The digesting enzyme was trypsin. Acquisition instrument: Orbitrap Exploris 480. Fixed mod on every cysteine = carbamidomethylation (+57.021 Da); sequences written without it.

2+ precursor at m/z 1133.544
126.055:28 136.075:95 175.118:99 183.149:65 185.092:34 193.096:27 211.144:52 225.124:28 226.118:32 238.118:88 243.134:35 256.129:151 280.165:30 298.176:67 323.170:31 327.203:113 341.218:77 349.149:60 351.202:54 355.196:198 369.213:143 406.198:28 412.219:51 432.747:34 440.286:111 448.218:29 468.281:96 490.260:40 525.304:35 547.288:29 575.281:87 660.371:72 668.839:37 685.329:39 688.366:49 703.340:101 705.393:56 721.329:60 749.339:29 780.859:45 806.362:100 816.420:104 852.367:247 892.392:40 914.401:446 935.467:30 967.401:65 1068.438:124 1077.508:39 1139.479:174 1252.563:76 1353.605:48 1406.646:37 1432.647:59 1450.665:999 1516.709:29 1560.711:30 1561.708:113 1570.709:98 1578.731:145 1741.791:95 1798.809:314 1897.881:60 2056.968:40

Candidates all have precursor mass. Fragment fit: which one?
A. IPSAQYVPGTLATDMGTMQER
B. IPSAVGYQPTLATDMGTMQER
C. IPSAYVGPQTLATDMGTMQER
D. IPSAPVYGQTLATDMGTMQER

Answer: B

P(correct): 0.99
Peak assignments:
imm(Y): 136.08
y1: 175.12
a2: 183.15
int PS: 185.09
b2: 211.14
int QP: 226.12
int PSA-H2O: 238.12
int PSA: 256.13
b3-H2O: 280.17
b3: 298.18
a4: 341.22
int GYQ: 349.15
b4-H2O: 351.20
int PSAV: 355.20
b4: 369.21
int PSAVG: 412.22
a5: 440.29
int VGYQ: 448.22
b5: 468.28
b6: 525.30
int PSAVGY: 575.28
a7: 660.37
b7: 688.37
y6: 721.33
y14-H2O++: 780.86
b8: 816.42
y7: 852.37
y8: 967.40
y9: 1068.44
y10: 1139.48
y11: 1252.56
y12: 1353.61
y13-H2O: 1432.65
y13: 1450.67
y14-H2O: 1560.71
y14-NH3: 1561.71
y14: 1578.73
y15: 1741.79
y16: 1798.81
y17: 1897.88